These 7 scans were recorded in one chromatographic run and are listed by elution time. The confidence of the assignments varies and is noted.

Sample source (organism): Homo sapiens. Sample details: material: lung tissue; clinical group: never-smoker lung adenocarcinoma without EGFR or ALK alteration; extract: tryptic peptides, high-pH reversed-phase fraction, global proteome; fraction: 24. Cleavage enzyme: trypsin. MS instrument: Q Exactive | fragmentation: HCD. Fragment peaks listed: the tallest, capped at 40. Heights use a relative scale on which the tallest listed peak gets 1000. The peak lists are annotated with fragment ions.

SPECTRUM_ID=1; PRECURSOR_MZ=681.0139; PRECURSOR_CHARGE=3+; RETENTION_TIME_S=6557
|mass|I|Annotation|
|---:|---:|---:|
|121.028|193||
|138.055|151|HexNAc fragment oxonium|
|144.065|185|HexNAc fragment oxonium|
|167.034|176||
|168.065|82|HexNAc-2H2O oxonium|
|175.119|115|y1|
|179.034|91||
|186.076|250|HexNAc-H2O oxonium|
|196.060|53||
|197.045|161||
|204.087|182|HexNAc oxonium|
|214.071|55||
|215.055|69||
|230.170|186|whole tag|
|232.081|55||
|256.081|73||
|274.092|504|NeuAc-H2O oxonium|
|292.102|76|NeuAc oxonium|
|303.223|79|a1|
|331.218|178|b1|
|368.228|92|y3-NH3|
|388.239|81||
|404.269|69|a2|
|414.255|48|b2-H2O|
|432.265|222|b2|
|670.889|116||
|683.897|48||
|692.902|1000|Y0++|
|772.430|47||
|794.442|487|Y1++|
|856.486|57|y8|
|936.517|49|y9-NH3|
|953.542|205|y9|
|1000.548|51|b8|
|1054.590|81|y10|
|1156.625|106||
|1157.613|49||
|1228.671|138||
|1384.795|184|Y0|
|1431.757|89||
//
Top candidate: [TMT6plex]-TTPPTTATPIR plus O-linked sugar of composition HexNAc1Hex1NeuAc1 (+656.228 Da), site not determined (strong, 90%)

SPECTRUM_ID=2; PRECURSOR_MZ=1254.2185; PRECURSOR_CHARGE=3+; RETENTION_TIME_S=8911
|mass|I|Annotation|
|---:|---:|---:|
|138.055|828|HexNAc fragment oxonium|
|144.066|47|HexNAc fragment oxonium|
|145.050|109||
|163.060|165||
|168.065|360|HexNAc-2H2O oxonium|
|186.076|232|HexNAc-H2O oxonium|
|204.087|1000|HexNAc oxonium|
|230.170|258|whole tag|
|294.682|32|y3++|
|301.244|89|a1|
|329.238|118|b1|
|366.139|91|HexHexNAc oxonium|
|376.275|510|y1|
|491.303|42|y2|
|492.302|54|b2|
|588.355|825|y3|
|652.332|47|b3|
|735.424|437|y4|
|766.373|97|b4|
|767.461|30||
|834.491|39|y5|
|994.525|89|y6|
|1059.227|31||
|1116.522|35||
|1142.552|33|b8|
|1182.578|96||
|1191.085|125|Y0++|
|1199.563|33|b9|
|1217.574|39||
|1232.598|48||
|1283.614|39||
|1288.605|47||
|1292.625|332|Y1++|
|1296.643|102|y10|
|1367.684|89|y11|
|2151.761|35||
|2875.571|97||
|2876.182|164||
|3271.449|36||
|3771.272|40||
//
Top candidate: [TMT6plex]-VYC[Carbamidomethyl]N[Glycan:HexNAc2Hex6]FTAGGSTC[Carbamidomethyl]VFPDK[TMT6plex] picked at isotope +1 (strong, 90%)

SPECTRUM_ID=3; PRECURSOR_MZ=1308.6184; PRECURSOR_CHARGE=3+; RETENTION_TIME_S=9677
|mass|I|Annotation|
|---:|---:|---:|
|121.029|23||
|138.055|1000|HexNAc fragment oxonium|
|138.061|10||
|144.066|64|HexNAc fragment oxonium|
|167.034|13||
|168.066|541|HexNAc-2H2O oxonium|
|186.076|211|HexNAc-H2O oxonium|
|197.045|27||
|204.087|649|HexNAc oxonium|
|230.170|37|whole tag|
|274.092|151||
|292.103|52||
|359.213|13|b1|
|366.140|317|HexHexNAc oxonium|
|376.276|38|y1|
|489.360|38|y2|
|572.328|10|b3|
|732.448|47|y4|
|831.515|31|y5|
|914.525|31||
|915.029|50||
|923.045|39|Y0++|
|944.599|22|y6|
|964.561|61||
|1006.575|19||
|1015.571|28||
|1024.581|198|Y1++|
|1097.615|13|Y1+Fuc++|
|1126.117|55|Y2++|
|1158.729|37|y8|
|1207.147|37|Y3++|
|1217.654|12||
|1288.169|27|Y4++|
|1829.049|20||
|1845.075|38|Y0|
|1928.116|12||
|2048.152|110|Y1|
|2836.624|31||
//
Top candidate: [TMT6plex]-EVNDTLLVNELK[TMT6plex] with an N-glycan of about 2077 Da, composition not settled, taking the precursor as the M+2 isotope peak (strong, 90%)

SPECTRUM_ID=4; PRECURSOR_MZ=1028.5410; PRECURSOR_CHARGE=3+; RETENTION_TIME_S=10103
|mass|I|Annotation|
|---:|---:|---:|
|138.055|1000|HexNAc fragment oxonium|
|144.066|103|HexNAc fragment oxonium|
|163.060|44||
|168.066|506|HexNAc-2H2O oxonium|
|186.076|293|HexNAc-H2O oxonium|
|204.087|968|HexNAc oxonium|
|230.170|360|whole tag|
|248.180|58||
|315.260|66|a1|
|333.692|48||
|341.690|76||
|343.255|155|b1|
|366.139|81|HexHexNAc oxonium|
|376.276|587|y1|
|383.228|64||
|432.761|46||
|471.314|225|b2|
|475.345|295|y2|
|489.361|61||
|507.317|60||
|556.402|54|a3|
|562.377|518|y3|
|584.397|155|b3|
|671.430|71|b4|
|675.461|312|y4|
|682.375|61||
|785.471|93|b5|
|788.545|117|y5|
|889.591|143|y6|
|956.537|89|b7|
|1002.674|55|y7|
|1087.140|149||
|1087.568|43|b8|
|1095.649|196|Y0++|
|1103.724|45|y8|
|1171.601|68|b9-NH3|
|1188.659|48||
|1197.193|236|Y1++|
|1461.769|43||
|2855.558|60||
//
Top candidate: [TMT6plex]-LQLSNGN[Glycan:HexNAc2Hex3]MTLTLLSVK[TMT6plex] picked at isotope +1 (strong, 90%)

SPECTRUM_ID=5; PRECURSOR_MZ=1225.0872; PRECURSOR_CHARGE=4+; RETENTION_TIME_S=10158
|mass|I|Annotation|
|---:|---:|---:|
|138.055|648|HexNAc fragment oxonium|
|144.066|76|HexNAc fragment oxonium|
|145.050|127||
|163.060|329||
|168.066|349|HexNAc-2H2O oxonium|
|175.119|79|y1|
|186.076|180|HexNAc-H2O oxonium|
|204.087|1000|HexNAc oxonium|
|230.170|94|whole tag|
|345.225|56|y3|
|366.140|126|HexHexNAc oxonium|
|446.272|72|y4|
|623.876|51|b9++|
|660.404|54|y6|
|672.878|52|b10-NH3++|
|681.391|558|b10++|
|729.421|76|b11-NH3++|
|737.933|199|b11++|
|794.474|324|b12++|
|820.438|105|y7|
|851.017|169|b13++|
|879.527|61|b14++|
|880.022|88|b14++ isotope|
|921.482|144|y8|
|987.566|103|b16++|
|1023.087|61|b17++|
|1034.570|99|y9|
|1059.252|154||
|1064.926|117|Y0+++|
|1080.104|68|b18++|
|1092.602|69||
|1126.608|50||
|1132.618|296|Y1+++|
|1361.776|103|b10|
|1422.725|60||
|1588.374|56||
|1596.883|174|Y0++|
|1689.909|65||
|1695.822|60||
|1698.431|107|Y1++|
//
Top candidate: [TMT6plex]-LSLHRPALEDLLLGSEAN[Glycan:HexNAc2Hex8]LTC[Carbamidomethyl]TLTGLR picked at isotope +2 (strong, 90%)

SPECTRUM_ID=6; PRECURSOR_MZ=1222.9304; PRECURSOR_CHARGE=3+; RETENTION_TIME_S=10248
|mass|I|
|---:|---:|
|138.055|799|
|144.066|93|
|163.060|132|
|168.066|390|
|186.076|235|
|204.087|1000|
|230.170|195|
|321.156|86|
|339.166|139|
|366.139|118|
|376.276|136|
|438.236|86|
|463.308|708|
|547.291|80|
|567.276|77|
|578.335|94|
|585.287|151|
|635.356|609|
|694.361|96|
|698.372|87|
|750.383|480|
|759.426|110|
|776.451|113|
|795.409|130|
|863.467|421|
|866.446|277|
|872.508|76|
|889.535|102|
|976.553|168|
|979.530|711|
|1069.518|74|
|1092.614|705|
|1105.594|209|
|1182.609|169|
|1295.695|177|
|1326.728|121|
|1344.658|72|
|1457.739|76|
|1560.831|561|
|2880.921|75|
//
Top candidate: no confident match

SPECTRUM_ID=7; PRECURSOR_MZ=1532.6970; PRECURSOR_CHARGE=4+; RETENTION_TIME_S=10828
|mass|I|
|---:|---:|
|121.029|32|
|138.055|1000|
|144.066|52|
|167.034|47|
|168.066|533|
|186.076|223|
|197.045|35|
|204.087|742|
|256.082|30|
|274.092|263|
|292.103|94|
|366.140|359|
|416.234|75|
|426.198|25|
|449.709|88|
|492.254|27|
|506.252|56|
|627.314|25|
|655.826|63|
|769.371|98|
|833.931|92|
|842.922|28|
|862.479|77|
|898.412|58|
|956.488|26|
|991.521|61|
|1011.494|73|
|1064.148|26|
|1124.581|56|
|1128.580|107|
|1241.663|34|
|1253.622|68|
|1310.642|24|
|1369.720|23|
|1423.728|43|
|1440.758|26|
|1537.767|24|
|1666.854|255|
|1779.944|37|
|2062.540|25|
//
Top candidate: unidentified